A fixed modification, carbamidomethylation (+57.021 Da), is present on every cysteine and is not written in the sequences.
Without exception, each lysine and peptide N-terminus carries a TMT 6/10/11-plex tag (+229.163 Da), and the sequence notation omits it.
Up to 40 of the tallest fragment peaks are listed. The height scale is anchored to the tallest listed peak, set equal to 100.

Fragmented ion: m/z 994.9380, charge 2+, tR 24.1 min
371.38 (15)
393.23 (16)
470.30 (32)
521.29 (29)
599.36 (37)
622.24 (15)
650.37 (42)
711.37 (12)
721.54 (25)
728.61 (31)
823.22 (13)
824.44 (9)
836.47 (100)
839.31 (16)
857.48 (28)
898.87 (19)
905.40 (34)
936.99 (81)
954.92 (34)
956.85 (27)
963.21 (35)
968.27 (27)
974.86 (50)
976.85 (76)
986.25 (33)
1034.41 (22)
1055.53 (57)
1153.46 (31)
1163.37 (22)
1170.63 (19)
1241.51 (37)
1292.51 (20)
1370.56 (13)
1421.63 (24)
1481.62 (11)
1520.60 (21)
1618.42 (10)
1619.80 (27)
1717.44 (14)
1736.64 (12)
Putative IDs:
* YQEADS(+79.97)EEEEVVPR: near certain, 99%
Modified residues: phosphorylation on S6
Calculated mass: 1987.8615 Da
Share of listed intensity explained: 61%
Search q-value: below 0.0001
Protein: Phospholipid-transporting ATPase VA (ATP10A, O60312)
Protein positions: 461-474
Protein's organism: Homo sapiens
Measured neutral mass: 1987.861 Da
Residues whose order the peaks leave open: S6-E7, V12-R14
Annotation:
m/z 371.38: y(3)
m/z 393.23: b(1)
m/z 470.30: y(4)
m/z 521.29: b(2)
m/z 599.36: y(5)
m/z 622.24: a(3)
m/z 650.37: b(3)
m/z 711.37: y(6)-NH3
m/z 721.54: b(4)
m/z 728.61: y(6)
m/z 836.47: b(5)
m/z 857.48: y(7)
m/z 905.40: b(6)-H3PO4
m/z 986.25: precursor-H2O++
m/z 1034.41: b(7)-H3PO4
m/z 1055.53: y(9)-H3PO4
m/z 1153.46: y(9)
m/z 1170.63: y(10)-H3PO4
m/z 1241.51: y(11)-H3PO4
m/z 1292.51: b(9)-H3PO4
m/z 1370.56: y(12)-H3PO4
m/z 1421.63: b(10)-H3PO4
m/z 1520.60: b(11)-H3PO4
m/z 1619.80: b(12)-H3PO4

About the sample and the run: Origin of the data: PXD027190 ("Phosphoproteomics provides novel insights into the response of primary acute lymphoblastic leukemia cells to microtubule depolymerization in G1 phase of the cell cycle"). The sample derives from Homo sapiens. Sample details: strain: ALL-5 primary acute lymphoblastic leukemia cells; material: cells (G1 phase, elutriated); health: acute lymphoblastic leukemia; medium: Iscove's Modified Dulbecco's Medium with supplements; extract: phosphopeptide enriched (TiO2 and Fe-NTA). The protein sample was treated with trypsin for digestion. The instrument used was Orbitrap Fusion Lumos. Fragments were measured at unit resolution, so match them within 0.5 m/z.